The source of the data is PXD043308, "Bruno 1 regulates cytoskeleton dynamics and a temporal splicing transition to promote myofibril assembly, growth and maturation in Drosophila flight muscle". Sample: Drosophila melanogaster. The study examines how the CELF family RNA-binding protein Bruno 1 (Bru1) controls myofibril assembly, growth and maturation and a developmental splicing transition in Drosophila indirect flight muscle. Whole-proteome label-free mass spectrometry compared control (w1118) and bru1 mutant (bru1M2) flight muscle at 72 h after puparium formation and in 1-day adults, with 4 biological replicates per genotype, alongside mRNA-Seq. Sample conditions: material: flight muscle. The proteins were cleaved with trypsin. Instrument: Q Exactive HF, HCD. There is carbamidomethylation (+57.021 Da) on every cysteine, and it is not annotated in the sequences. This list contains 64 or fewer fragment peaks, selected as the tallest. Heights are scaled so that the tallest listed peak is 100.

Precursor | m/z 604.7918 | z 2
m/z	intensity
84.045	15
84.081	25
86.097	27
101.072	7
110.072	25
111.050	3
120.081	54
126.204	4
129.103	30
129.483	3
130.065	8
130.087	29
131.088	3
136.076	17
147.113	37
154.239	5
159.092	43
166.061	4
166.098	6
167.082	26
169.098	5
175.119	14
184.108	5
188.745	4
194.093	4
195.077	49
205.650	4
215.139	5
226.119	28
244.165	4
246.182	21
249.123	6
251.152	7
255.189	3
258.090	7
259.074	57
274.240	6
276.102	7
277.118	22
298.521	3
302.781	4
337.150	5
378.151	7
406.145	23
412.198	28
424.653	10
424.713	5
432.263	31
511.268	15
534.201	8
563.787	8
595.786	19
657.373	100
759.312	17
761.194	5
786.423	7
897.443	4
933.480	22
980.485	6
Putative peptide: QM(ox)FEPQWVK
Confidence: 0.99
Next best: none in contention
Modified residues: oxidation on M2 | Chemical formula: C56H81N13O15S | Monoisotopic mass: 1207.5696 Da | Explained intensity: 69% | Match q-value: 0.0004 | Order not shown by the fragments: Q1-M2, P5-Q6
Peak identities:
| m/z | ion |
|---|---|
| 657.373 | y5 |
| 259.074 | b2-NH3 |
| 120.081 | immonium F |
| 159.092 | immonium W |
| 147.113 | y1 |
| 432.263 | y3 |
| 129.103 | y1-H2O |
| 130.087 | y1-NH3 |
| 226.119 | internal PQ |
| 412.198 | internal PQW |
| 84.081 | immonium K-NH3 |
| 406.145 | b3-NH3 |
| 277.118 | internal FE |
| 933.480 | y7 |
| 246.182 | y2 |
| 595.786 | precursor-H2O^2 |
| 759.312 | b6-H2O |
| 511.268 | internal PQWV |
| 84.045 | immonium E-H2O |
| 534.201 | b4-H2O |
| 786.423 | y6 |
| 258.090 | b2-H2O |
| 101.072 | a1 |
| 276.102 | b2 |
| 249.123 | internal FE-CO |